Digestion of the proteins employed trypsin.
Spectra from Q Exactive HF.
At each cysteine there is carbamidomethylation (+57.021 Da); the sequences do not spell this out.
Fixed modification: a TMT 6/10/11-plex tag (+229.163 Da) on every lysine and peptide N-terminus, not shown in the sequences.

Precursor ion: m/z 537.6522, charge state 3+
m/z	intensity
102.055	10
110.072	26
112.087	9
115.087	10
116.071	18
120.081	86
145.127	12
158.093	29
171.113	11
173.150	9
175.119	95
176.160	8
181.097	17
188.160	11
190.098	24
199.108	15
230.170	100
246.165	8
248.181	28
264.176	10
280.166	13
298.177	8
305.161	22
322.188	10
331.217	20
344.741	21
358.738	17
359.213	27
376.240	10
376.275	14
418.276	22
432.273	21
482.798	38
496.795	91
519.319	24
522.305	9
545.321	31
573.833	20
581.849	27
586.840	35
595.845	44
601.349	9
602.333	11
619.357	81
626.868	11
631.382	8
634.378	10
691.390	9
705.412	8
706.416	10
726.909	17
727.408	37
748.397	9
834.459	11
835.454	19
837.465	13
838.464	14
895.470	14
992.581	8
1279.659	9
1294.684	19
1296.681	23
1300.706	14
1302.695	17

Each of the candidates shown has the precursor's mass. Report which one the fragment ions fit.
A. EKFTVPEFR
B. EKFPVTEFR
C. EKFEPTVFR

Answer: C

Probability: 99%
What each peak is:
- immonium E, 102.055
- immonium R-NH3, 112.087
- immonium F, 120.081
- y1-NH3, 158.093
- internal PT-CO, 171.113
- y1, 175.119
- internal PT-H2O, 181.097
- internal PT, 199.108
- cleaved tag, 230.170
- internal PTV-H2O, 280.166
- internal PTV, 298.177
- y2-NH3, 305.161
- y2, 322.188
- a1, 331.217
- b2++, 358.738
- b1, 359.213
- b3++, 432.273
- b4++, 496.795
- y4, 522.305
- b5++, 545.321
- b6-H2O++, 586.840
- b6++, 595.845
- y5-H2O, 601.349
- y5-NH3, 602.333
- y5, 619.357
- y8++, 626.868
- internal KFE, 634.378
- y6, 748.397
- y7, 895.470
- b4, 992.581